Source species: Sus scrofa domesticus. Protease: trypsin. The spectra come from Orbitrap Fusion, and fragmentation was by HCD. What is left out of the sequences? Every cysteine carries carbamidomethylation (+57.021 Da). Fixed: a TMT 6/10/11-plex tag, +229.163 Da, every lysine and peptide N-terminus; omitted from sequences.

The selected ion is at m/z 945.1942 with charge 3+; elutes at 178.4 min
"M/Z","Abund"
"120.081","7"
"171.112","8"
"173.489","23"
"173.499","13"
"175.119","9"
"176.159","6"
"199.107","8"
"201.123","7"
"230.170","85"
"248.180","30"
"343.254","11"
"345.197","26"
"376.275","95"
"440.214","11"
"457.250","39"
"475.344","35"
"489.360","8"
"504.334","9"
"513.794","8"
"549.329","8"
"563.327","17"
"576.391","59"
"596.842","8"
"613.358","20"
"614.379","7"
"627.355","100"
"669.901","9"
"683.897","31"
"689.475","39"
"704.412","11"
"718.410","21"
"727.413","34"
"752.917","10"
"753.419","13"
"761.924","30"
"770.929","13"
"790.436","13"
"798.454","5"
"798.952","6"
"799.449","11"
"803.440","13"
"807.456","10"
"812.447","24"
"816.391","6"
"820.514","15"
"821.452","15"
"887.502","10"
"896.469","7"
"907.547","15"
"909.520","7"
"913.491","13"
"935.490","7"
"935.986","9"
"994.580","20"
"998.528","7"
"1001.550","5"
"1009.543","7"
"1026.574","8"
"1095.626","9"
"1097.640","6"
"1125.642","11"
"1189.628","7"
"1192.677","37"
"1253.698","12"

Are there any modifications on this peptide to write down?
The answer is no.

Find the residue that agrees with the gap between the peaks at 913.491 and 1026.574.
The spacing of 113.083 matches leucine or isoleucine (L/I), whose residue mass is 113.084.

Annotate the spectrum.
y1 (376.275); y2 (475.344); y3 (576.391); y4 (689.475); y5 (820.514); y6 (907.547); y7 (994.580); y8 (1095.626); y9 (1192.677); y9^2+ (596.842); b1 (345.197); b3 (614.379); b6 (913.491); b6^2+ (457.250); b7 (1026.574); b7^2+ (513.794); b8 (1125.642); b8^2+ (563.327); b9 (1253.698); b9^2+ (627.355); b10^2+ (683.897); b11^2+ (727.413); b12^2+ (770.929); b13^2+ (821.452); b6-NH3 (896.469); b7-NH3 (1009.543); b11-H2O^2+ (718.410); b12-H2O^2+ (761.924); b13-H2O^2+ (812.447); b17-H2O^2+ (998.528); int. TP-CO (171.112); int. TP (199.107); int. IS (201.123); whole tag (230.170)

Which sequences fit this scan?
DIRPSDIVQISSTPTSSMLTVK
Estimated probability: 99%
Lower-ranked matches: none